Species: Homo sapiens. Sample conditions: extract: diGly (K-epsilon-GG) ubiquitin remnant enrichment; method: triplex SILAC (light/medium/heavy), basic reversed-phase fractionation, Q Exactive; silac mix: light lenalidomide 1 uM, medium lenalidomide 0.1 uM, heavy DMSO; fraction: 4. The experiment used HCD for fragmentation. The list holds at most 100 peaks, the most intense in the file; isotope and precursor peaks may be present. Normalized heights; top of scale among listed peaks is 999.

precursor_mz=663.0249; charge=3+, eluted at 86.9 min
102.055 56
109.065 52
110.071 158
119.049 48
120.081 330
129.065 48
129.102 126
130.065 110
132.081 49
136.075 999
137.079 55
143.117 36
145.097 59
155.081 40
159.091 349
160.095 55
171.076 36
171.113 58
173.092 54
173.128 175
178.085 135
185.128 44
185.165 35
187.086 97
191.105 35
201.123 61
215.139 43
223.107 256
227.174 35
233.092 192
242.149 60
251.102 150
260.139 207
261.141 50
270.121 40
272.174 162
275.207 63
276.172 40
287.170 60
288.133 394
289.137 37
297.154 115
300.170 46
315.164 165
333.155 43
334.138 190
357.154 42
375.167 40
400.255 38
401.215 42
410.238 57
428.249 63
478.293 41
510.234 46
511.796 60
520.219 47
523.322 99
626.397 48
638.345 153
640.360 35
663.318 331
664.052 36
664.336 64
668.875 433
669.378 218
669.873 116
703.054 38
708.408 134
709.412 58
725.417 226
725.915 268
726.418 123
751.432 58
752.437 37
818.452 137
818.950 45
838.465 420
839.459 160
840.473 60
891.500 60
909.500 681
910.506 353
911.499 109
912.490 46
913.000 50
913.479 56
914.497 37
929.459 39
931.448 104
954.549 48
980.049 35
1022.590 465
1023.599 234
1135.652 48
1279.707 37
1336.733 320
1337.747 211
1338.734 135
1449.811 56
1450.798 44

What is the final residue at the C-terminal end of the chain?
K (lysine).

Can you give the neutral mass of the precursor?
1986.053 Da, where the mass equals 3 times (m/z − 1.00728).

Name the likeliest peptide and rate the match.
YSTWIGGSILASLDTFKK
Reliability: very high, 99%

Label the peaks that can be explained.
120.081 Imm-F
129.102 y1-H2O
136.075 Imm-Y
137.079 Imm-Y isotope
143.117 IG-CO internal
159.091 Imm-W
160.095 Imm-W isotope
171.113 IG internal
173.128 SI-CO internal
185.128 LA internal
201.123 SI internal
223.107 a2
227.174 IL internal
233.092 b2-H2O
251.102 b2
260.139 TW-CO internal
261.141 TW-CO internal isotope
270.121 TW-H2O internal
272.174 WI-CO internal
275.207 y2
276.172 FK internal
288.133 TW internal
289.137 TW internal isotope
300.170 WI internal
315.164 IGGS internal
334.138 b3-H2O
357.154 STW-H2O internal
375.167 STW internal
401.215 TWI internal
511.796 y9++
520.219 b4-H2O
523.322 y4
638.345 y5
640.360 y12++
668.875 y13++
669.378 y13++ isotope
725.417 y14++
725.915 y14++ isotope
726.418 y14++ 2nd isotope
751.432 y6
752.437 y6 isotope
818.452 y15++
818.950 y15++ isotope
838.465 y7
891.500 y8-H2O
909.500 y8
910.506 y8 isotope
912.490 y17++
1022.590 y9
1023.599 y9 isotope
1135.652 y10
1279.707 y12
1336.733 y13
1337.747 y13 isotope
1449.811 y14

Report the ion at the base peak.
m/z 136.075 is due to Imm-Y, that is, the immonium ion of tyrosine.

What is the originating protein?
Beta-centractin (ACTR1B, P42025), residues 338 to 355; the same sequence is also encoded elsewhere (other genes: 1).

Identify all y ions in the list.
y2, y4, y5, y6, y7, y8, y9, y10, y12, y13, y14, y15 and y17.

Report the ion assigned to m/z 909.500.
m/z 909.500 is due to y8, that is, the last 8 residues (ASLDTFKK), charge 1+.